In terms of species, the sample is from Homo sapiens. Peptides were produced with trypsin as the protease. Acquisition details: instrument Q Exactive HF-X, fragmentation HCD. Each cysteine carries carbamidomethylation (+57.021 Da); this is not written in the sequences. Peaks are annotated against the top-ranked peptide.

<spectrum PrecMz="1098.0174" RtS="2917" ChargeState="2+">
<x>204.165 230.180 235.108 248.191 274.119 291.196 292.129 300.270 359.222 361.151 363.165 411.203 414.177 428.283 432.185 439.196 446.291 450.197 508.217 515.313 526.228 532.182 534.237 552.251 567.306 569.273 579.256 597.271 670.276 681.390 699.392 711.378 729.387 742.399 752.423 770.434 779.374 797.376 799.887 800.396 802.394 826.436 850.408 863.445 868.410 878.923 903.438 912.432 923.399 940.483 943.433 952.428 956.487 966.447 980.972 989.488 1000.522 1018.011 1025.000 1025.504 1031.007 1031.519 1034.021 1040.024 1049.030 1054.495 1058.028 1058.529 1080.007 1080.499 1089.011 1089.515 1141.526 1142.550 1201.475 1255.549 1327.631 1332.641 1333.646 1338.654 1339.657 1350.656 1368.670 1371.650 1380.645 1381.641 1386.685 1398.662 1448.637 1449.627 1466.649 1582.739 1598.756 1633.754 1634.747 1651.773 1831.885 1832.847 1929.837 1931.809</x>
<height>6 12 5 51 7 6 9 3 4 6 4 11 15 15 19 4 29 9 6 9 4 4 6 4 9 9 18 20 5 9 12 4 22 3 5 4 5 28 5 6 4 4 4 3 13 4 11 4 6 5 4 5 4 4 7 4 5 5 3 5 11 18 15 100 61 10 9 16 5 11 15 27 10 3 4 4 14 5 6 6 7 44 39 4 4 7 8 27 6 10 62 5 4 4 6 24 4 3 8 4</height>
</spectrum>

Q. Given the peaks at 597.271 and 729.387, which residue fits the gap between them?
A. A gap of 132.116 fits lysine (K) with a SILAC label, residue mass 132.120.

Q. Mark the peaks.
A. y2 (248.19), y4 (446.29), y7 (797.38), y8 (868.41), y12 (1255.55), y14 (1466.65), y15 (1598.76), y15^2 (799.89), y17^2 (878.92), y19^2 (980.97), b2 (235.11), b3 (292.13), b4 (439.20), b5 (526.23), b6 (597.27), b7 (729.39), b8 (826.44), b9 (940.48), b13 (1327.63), b14 (1398.66), b16 (1582.74), y2-H2O (230.18), y4-H2O (428.28), y5-H3PO4 (515.31), y7-H3PO4 (699.39), y7-H2O (779.37), y8-H3PO4 (770.43), y8-H2O (850.41), y10-H3PO4 (956.49), y14-H3PO4 (1368.67), y14-H2O (1448.64), y14-NH3 (1449.63), b3-H2O (274.12), b5-H2O (508.22), b6-H2O (579.26), b7-H2O (711.38), b14-H2O (1380.65), b14-NH3 (1381.64), b17-H3PO4 (1651.77), b19-H2O (1929.84), a4 (411.20), a6 (569.27), p-H3PO4^2 (1049.03), p-H2O^2 (1089.01), p-NH3^2 (1089.52), int. AK(+4.03) (204.17), int. SAK(+4.03) (291.20), int. GFSA (363.17), y15^2 isotope (800.40)

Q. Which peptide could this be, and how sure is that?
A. FSGFSAK(+4.03)PNNSGEAPSS(+79.97)PTPK(+4.03) [98%]

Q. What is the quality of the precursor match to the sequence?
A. Taking 1098.0164 as the calculated m/z, the error equals +0.9 ppm.

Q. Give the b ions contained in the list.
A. b2, b3, b4, b5, b6, b7, b8, b9, b13, b14 and b16.

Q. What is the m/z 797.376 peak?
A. The peak at m/z 797.376 is assigned to y7, which represents the last 7 residues (PSSPTPK), charge 1+.

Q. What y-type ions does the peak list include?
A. y2, y4, y7, y8, y12, y14, y15, y17 and y19.